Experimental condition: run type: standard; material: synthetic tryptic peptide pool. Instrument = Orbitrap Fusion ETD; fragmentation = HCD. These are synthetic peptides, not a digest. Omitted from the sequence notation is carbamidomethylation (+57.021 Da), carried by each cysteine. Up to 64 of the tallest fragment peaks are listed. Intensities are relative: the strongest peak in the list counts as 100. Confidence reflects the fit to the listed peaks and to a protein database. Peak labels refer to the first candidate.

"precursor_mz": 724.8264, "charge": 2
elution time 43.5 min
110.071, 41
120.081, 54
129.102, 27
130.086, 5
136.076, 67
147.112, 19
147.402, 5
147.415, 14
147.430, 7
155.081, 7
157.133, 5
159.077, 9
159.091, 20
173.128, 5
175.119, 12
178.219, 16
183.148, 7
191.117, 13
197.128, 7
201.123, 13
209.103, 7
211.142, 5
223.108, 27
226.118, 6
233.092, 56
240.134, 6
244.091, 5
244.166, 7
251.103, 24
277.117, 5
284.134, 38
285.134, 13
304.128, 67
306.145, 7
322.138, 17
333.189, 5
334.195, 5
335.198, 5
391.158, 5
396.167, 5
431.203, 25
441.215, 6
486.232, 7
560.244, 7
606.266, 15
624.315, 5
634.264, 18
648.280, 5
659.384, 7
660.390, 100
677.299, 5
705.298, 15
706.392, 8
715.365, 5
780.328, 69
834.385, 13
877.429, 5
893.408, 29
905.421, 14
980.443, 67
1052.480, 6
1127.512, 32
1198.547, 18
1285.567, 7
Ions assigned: immonium H = 110.071 | immonium F = 120.081 | immonium Y = 136.076 | int(SA) = 159.077 | int(SL-CO) = 173.128 | int(SL) = 201.123 | int(HA) = 209.103 | a2 = 223.108 | b2-H2O = 233.092 | b2 = 251.103 | int(EF) = 277.117 | y3 = 284.134 | int(FH) = 285.134 | b3-H2O = 304.128 | int(SAF) = 306.145 | b3 = 322.138 | y4 = 431.203 | y5 = 560.244 | y6-H2O = 705.298 | y7 = 780.328 | y8 = 893.408 | y9 = 980.443 | y10 = 1127.512 | y11 = 1198.547
Match: YSAFSLGYEFHAG
Confidence in the match: high, 99%
Monoisotopic mass: 1447.6408 Da
Intensity explained: 62%
Bonds covered: 8 of 12
Neutral mass: 1447.638 Da
Specificity: one end was not made by the enzyme